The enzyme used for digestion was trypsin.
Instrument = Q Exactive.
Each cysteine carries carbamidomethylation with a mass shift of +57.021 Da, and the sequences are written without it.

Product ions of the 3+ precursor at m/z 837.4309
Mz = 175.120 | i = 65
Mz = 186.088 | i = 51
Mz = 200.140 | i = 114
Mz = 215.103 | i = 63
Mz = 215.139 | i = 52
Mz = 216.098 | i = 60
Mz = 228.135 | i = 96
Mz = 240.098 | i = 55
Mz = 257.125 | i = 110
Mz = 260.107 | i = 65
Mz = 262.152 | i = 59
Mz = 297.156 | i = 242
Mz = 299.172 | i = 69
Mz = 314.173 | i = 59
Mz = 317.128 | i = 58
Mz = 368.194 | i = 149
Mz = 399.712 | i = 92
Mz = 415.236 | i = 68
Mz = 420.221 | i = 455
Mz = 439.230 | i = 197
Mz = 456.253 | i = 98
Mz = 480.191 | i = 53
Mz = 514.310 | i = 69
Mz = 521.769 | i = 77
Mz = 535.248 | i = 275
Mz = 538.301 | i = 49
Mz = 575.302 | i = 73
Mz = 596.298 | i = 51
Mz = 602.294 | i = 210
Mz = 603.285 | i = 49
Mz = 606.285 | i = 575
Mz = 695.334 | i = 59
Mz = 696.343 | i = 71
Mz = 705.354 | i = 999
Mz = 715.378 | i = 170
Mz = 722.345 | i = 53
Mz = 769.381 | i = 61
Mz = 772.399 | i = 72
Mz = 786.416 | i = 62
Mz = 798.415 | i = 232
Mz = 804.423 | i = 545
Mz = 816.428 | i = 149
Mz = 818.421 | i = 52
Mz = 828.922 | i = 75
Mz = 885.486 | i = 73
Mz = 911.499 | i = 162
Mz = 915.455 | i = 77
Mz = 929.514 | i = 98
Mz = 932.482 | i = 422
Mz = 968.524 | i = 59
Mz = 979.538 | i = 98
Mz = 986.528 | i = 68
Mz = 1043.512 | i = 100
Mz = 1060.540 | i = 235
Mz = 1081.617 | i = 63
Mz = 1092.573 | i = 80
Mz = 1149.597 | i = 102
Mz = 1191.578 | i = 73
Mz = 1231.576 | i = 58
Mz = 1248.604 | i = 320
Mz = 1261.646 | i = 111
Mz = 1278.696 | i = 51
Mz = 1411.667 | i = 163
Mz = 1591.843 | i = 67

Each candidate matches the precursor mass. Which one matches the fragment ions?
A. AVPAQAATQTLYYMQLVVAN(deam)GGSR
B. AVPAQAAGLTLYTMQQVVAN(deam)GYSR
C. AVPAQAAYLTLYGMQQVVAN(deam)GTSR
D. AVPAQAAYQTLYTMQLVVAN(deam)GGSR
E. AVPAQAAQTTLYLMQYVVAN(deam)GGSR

Final answer: C, AVPAQAAYLTLYGMQQVVAN(deam)GTSR.

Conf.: 0.99
Marked peaks:
705.354: y7+
606.285: y6+
804.423: y8+
420.221: y4+
932.482: y9+
1248.604: y12+
535.248: y5+
297.156: int. PAQ
1060.540: y10+
602.294: int. PAQAAY
439.230: int. PAQAA
1411.667: y13+
368.194: int. PAQA
200.140: int. QV-CO
257.125: int. QQ
1043.512: y10-NH3+
228.135: int. QV
915.455: y9-NH3+
521.769: y10-H2O++
885.486: b9+
1191.578: y11+
772.399: b8+
986.528: b10+
175.120: y1+
260.107: int. MQ
786.416: y8-H2O+
968.524: b10-H2O+
262.152: y2+
317.128: int. GMQ
1231.576: y12-NH3+
480.191: int. YGMQ
215.139: int. LT
596.298: y11++
538.301: b6+